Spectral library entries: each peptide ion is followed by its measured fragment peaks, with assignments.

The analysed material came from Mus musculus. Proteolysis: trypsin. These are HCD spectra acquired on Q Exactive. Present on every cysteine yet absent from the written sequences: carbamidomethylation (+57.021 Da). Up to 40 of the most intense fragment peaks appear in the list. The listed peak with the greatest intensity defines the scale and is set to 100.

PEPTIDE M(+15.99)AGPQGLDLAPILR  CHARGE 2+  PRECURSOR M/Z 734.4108
peak 104.053 14 M immonium / peak 110.072 20 /
peak 115.087 26 / peak 120.082 70 /
peak 127.087 69 / peak 129.103 71 /
peak 130.087 16 / peak 136.076 100 /
peak 155.082 60 b2-CH4SO / peak 171.114 22 /
peak 173.129 28 / peak 175.120 52 y1 /
peak 191.085 43 a2 / peak 201.125 26 /
peak 211.145 32 / peak 212.104 20 b3-CH4SO /
peak 213.087 18 / peak 219.081 67 b2 /
peak 226.120 29 int AGP / peak 226.155 15 /
peak 231.098 17 / peak 244.167 62 /
peak 249.161 45 / peak 268.169 14 /
peak 277.155 27 / peak 283.142 19 int GPQ /
peak 360.157 19 / peak 456.248 16 /
peak 465.179 16 / peak 473.243 15 /
peak 498.341 38 y4 / peak 569.378 36 y5 /
peak 682.459 45 y6 / peak 753.402 15 /
peak 797.484 41 y7 / peak 910.578 18 y8 /
peak 967.595 58 y9 / peak 1078.642 14 y10-NH3 /
peak 1192.693 27 y11 / peak 1249.716 16 y12
ID confidence: very likely, 90%

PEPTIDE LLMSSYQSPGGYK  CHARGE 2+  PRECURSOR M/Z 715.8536
peak 110.072 8 / peak 129.102 16 y1-H2O /
peak 136.076 17 Y immonium / peak 146.064 7 /
peak 147.113 8 y1 / peak 153.934 7 /
peak 169.134 11 / peak 173.127 8 /
peak 199.181 100 a2 / peak 212.103 7 int PGG /
peak 217.137 10 / peak 223.108 7 /
peak 227.175 71 b2 / peak 288.102 8 /
peak 301.188 10 / peak 347.172 10 /
peak 424.218 10 y4 / peak 521.273 80 y5 /
peak 542.067 6 / peak 600.893 6 /
peak 608.307 40 y6 / peak 736.360 14 y7 /
peak 899.423 13 y8 / peak 986.450 24 y9 /
peak 1073.491 40 y10 / peak 1074.477 18 /
peak 1204.507 25 / peak 1205.525 13
ID confidence: near certain, 99%

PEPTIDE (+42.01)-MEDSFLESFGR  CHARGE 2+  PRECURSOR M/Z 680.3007
peak 102.056 45 E immonium / peak 104.054 32 M immonium /
peak 120.082 78 F immonium / peak 133.087 33 /
peak 146.064 36 a1 / peak 149.046 19 /
peak 167.056 46 / peak 174.059 47 b1 /
peak 175.120 33 y1 / peak 176.821 22 /
peak 221.085 33 / peak 225.043 76 /
peak 237.113 17 / peak 239.096 71 /
peak 245.078 21 / peak 278.481 16 /
peak 295.103 18 / peak 296.087 20 /
peak 299.063 58 / peak 303.102 31 b2 /
peak 314.100 59 / peak 321.169 38 /
peak 352.248 100 / peak 365.233 20 /
peak 379.210 25 y3 / peak 423.239 76 /
peak 425.254 32 / peak 444.734 18 /
peak 466.241 49 y4 / peak 554.916 18 /
peak 595.287 58 y5 / peak 708.369 59 y6 /
peak 855.435 22 y7 / peak 942.468 33 y8
ID confidence: near certain, 99%

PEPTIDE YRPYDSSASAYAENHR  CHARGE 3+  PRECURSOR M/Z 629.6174
peak 136.076 70 Y immonium / peak 138.055 9 /
peak 175.119 49 y1 / peak 207.113 12 /
peak 259.104 38 / peak 261.125 9 int PY /
peak 303.146 27 b2-NH3 / peak 312.178 19 y2 /
peak 320.174 20 b2 / peak 348.163 8 b5 2+ /
peak 376.155 9 / peak 383.173 8 /
peak 395.182 14 y6 2+ / peak 409.193 10 y3-NH3 /
peak 426.220 25 y3 / peak 505.222 10 b9-H2O 2+ /
peak 505.724 10 b9-H2O 2+ iso1 / peak 511.882 10 /
peak 555.264 30 y4 / peak 626.298 100 y5 /
peak 632.338 11 / peak 683.353 12 /
peak 695.317 41 b5 / peak 782.345 22 b6 /
peak 789.361 89 y6 / peak 841.381 14 a7 /
peak 851.364 22 b7-H2O / peak 860.399 45 y7 /
peak 869.375 28 b7 / peak 889.463 30 /
peak 912.421 19 a8 / peak 940.423 15 b8 /
peak 941.408 13 / peak 947.432 31 y8 /
peak 967.534 9 / peak 1009.435 18 b9-H2O /
peak 1010.437 25 b9-NH3 / peak 1027.456 14 b9 /
peak 1070.487 15 a10 / peak 1098.483 27 b10
ID confidence: near certain, 99%